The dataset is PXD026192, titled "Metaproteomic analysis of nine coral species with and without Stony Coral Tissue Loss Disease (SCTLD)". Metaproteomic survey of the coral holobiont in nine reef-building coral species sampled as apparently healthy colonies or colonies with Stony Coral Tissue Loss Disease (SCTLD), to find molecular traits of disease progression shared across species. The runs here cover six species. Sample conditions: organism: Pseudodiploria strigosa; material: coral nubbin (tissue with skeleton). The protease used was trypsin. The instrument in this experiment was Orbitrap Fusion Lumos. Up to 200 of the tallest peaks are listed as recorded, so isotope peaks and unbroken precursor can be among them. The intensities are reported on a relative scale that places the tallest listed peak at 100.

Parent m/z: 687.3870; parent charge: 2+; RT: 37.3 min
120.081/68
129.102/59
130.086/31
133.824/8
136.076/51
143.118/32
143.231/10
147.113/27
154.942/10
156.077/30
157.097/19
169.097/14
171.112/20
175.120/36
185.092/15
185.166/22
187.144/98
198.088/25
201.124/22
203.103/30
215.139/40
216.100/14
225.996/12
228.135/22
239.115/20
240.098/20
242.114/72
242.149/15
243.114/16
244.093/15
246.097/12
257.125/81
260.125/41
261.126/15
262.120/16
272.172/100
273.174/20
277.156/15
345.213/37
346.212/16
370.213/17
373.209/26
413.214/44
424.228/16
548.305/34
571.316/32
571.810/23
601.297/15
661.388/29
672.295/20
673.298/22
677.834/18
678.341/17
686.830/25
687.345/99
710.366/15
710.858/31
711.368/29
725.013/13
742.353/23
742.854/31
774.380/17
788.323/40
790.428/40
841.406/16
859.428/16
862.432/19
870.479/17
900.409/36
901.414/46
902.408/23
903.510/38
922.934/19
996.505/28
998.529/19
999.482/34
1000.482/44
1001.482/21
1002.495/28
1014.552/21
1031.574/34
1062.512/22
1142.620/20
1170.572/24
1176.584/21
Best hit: TLQQLELQTATK
Confidence in the match: almost certain, 99%
Molecular formula: C59H104N16O21; Precursor error: +2.4 ppm; Matched intensity: 21%; Precursor neutral mass: 1372.759 Da; Residues whose order the peaks leave open: T1-L2, Q8-T11
Labelled peaks:
187.144  a2
129.102  y1-H2O
215.139  b2
790.428  y7
903.510  y8
1031.574  y9
548.305  y5
571.316  y10-H2O++
130.086  y1-NH3
661.388  y6
147.113  y1
571.810  y10-NH3++
1014.552  y9-NH3